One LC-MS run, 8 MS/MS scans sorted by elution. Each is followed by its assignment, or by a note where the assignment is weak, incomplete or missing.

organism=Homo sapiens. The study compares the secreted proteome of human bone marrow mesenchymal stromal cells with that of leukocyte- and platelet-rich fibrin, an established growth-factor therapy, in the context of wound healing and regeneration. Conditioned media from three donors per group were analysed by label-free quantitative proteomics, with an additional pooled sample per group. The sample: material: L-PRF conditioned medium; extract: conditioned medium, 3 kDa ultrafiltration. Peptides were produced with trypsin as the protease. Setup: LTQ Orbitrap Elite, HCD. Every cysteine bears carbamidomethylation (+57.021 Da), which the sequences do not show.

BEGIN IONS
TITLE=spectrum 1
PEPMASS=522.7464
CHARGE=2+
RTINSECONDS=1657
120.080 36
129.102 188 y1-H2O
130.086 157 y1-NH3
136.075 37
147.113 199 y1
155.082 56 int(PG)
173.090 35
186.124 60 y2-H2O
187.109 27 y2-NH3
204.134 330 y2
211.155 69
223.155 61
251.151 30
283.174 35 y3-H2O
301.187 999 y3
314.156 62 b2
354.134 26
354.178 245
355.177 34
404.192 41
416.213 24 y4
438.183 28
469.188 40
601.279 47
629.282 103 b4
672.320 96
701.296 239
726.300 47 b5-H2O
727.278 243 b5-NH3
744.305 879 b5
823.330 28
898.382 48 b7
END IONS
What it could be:
* (+43.01)-NRWEDPGK 90%
Formula: C44H65N15O15; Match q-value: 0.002; From protein: Complement C3 (C3, P01024); Protein positions: 1218-1225; Measured neutral mass: 1043.478 Da

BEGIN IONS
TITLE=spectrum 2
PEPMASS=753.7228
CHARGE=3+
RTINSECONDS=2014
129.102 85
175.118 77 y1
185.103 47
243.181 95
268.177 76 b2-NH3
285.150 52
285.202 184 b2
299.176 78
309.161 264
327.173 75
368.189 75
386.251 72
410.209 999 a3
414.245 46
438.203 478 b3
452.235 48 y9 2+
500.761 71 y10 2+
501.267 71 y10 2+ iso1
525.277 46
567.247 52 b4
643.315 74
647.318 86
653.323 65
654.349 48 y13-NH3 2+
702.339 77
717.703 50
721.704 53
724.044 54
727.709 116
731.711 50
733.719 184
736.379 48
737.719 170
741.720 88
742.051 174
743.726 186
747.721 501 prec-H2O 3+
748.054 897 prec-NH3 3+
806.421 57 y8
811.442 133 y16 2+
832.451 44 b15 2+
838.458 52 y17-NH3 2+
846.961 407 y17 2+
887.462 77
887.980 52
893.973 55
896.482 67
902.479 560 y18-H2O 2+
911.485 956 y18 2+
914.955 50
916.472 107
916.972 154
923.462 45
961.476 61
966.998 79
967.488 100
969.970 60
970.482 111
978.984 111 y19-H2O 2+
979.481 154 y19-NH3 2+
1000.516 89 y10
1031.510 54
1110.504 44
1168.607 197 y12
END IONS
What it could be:
* KREEAPSLRPAPPPISGGGYR and an aluminium ion in place of three protons (+23.958 Da), position not fixed by the fragments 90%
From protein: Fibrinogen beta chain (FGB, P02675); Protein positions: 52-72; Measured neutral mass: 2258.147 Da

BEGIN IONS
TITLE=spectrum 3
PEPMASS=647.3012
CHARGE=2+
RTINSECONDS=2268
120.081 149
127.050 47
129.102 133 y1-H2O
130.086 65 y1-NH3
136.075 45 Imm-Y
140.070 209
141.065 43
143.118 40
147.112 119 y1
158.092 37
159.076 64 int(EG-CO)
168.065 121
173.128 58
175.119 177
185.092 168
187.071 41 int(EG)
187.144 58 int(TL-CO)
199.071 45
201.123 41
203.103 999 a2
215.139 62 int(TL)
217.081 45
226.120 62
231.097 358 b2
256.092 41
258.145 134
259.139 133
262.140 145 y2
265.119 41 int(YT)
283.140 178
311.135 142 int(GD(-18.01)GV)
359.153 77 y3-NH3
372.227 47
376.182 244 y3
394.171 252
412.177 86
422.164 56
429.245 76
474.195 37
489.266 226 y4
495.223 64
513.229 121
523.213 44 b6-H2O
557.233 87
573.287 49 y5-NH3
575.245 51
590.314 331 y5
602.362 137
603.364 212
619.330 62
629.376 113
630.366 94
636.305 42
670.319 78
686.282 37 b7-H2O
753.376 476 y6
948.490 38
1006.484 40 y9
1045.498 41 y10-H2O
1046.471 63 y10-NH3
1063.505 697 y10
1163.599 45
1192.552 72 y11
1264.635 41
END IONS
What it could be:
* TEGD(-18.01)GVYTLNDK 85%
* another sequence or form 15%
Formula: C55H84N14O22; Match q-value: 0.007; Measured neutral mass: 1292.588 Da

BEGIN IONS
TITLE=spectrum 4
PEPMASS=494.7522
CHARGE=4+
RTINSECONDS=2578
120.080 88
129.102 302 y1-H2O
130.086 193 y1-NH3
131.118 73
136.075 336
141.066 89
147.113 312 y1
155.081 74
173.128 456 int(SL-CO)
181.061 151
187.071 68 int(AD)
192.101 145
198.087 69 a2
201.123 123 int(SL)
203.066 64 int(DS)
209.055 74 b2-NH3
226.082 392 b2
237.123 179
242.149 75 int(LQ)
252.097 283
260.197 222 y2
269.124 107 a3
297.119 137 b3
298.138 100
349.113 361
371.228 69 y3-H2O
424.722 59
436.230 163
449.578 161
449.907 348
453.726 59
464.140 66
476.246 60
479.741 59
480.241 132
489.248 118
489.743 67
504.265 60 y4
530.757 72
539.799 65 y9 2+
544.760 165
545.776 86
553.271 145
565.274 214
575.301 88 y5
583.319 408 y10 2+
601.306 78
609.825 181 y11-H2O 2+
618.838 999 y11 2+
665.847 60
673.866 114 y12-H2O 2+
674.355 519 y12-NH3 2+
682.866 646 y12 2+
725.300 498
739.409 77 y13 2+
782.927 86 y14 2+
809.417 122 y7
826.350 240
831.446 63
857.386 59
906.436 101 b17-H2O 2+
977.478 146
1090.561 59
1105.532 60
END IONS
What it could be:
* (-18.01)-ENADSLQASLRPHADELK 70%
* another sequence or form 30%
Measured neutral mass: 1974.980 Da

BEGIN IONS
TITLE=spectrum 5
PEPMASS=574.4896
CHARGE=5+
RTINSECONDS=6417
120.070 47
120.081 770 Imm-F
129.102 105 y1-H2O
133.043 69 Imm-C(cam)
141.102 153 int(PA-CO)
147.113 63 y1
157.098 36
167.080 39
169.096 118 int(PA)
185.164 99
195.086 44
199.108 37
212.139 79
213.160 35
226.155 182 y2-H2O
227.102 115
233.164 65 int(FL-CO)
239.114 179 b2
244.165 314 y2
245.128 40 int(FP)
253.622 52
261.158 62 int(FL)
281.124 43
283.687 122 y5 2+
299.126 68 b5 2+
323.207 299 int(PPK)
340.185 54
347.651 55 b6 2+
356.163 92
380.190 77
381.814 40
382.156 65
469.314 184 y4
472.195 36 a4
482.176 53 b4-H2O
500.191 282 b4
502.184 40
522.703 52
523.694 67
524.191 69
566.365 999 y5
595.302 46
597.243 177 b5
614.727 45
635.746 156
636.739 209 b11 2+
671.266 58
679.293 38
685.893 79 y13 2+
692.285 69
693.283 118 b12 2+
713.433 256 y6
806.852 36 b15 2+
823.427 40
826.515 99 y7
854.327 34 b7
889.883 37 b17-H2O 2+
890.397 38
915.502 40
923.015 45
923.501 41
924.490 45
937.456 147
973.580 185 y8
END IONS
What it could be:
* THTCPPCPAPELLGGPSVFLFPPKPK + an aluminium ion in place of three protons (+23.958 Da) (site open) 90%
Measured neutral mass: 2867.412 Da

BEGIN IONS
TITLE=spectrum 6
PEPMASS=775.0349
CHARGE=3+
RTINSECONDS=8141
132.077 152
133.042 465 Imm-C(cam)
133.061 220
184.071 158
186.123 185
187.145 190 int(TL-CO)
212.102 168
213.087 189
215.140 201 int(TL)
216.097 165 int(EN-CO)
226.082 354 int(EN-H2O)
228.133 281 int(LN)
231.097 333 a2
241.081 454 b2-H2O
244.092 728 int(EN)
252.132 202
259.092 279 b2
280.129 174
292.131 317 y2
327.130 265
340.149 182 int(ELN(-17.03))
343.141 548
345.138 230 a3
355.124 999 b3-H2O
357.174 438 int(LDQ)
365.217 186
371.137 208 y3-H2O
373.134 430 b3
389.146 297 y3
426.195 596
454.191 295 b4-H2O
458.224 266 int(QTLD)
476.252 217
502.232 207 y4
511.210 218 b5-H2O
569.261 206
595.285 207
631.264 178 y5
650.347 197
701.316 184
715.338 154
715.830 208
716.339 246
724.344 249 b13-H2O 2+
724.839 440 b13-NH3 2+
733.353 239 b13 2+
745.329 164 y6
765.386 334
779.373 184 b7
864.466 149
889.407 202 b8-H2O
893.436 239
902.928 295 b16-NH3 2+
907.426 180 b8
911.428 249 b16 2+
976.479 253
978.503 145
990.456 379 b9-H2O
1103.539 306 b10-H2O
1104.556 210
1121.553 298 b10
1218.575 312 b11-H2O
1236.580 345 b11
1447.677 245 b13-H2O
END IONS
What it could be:
* EENVGLHQTLDQTLNELN(-17.03)CI 75%
* another sequence or form 25%
Measured neutral mass: 2322.083 Da

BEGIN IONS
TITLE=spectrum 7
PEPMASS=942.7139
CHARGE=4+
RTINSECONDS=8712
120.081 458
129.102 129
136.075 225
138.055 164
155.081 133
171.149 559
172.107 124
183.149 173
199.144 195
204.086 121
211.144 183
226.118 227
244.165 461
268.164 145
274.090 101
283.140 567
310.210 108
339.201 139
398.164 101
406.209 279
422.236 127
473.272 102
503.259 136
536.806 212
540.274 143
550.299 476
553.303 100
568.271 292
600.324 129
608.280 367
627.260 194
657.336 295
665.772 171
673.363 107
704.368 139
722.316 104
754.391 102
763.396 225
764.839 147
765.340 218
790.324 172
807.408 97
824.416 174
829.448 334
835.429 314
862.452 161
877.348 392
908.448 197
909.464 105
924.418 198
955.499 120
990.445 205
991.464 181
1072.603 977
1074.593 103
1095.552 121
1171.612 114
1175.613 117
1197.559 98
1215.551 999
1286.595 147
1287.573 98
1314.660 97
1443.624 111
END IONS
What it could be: unidentified
Measured neutral mass: 3766.826 Da

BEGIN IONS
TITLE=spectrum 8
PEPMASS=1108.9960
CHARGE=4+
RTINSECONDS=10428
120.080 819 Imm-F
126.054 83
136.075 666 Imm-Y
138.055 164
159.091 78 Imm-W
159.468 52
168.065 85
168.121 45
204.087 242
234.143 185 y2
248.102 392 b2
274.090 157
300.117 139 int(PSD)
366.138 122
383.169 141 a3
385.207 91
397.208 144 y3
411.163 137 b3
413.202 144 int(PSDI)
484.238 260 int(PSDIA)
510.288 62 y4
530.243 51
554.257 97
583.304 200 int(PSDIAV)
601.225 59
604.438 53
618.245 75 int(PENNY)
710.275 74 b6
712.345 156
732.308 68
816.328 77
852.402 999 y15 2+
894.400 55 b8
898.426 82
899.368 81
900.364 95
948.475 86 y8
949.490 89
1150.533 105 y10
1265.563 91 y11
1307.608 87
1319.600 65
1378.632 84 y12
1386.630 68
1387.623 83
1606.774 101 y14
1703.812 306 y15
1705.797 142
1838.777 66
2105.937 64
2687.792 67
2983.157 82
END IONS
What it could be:
* (+43.01)-GFYPSDIAVEWESSGQPENNYNTTPPMLDSDGSFFLYSK 40%
* another sequence or form 60%
Measured neutral mass: 4431.955 Da